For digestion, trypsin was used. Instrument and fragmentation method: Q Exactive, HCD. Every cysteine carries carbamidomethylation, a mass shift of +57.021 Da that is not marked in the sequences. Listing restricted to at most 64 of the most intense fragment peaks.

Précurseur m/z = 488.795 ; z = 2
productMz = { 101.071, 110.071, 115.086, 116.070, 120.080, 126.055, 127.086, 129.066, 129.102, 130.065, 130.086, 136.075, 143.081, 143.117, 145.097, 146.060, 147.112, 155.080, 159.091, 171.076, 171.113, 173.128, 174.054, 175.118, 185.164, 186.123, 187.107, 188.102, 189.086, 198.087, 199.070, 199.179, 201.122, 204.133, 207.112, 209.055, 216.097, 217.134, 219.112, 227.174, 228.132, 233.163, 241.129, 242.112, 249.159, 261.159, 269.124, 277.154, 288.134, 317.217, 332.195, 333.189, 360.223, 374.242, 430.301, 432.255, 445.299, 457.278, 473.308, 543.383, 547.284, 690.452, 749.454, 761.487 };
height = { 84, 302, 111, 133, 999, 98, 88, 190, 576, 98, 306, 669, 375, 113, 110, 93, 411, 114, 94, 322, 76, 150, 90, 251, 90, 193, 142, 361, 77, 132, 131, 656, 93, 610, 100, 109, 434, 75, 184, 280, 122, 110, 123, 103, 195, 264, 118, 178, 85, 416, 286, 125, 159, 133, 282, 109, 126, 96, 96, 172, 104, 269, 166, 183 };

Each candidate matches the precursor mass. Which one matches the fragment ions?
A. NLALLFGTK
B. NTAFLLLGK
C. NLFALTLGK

Answer: B
The number of matched b and y ions is 3 for A, 9 for B and 5 for C.

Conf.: very high, 99%
Labelled peaks: 120.080 [imm F]; 129.102 [y1-H2O]; 130.086 [y1-NH3]; 147.112 [y1]; 186.123 [y2-H2O]; 187.107 [y2-NH3]; 188.102 [a2]; 198.087 [b2-H2O]; 199.070 [b2-NH3]; 204.133 [y2]; 216.097 [b2]; 269.124 [b3-H2O]; 317.217 [y3]; 332.195 [AFL internal]; 374.242 [FLL internal]; 430.301 [y4]; 543.383 [y5]; 547.284 [b5]; 690.452 [y6]; 761.487 [y7]